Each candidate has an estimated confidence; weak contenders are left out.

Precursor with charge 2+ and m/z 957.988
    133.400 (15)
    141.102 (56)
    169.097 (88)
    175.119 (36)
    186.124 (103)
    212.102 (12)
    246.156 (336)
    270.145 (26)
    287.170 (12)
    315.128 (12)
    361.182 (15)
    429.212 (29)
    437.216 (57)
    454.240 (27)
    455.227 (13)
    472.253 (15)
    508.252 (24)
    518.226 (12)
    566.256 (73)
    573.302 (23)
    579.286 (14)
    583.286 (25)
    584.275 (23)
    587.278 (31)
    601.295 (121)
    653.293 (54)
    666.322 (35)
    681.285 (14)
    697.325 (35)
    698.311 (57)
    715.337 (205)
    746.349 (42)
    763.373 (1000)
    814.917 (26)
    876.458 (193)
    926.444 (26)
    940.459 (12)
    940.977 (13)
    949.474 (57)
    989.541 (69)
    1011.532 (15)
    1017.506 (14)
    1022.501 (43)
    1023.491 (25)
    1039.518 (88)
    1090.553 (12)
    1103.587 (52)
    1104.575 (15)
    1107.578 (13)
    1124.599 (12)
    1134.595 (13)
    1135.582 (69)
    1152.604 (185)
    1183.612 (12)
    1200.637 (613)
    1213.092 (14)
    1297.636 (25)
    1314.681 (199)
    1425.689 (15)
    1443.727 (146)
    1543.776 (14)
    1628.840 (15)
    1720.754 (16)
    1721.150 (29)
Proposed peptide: GAGTK[+57.0215]ENPNLIPSAFDAR, probability 0.90
PTMs: carbamidomethylation on K5; Monoisotopic mass: 1913.9595 Da; Cleavages seen: 14 of 17
Peak assignments:
175.12 y(1)
212.10 internal NP
246.16 y(2)
287.17 internal TK[+57.0215]
361.18 y(3)
429.21 internal K[+57.0215]EN
454.24 b(5)-H2O
455.23 b(5)-NH3
472.25 b(5)
508.25 y(4)
518.23 internal PSAFD
573.30 a(6)
579.29 y(5)
583.29 b(6)-H2O
601.30 b(6)
666.32 y(6)
697.33 b(7)-H2O
698.31 b(7)-NH3
715.34 b(7)
746.35 y(7)-NH3
763.37 y(7)
814.92 y(14)^2
876.46 y(8)
949.47 precursor-NH3^2
989.54 y(9)
1039.52 b(10)
1103.59 y(10)
1124.60 a(11)
1134.60 b(11)-H2O
1135.58 b(11)-NH3
1152.60 b(11)
1183.61 y(11)-NH3
1200.64 y(11)
1314.68 y(12)
1443.73 y(13)
1628.84 y(14)

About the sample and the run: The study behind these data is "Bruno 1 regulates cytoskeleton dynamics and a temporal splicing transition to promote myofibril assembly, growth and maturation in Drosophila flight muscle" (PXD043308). organism=Drosophila melanogaster. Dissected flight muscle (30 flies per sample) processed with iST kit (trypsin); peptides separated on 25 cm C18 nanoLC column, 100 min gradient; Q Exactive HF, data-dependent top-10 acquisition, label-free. Conditions of this sample: material: flight muscle. Proteolysis was carried out with trypsin. Mass spectrometer: Q Exactive HF. Fragmentation method: HCD.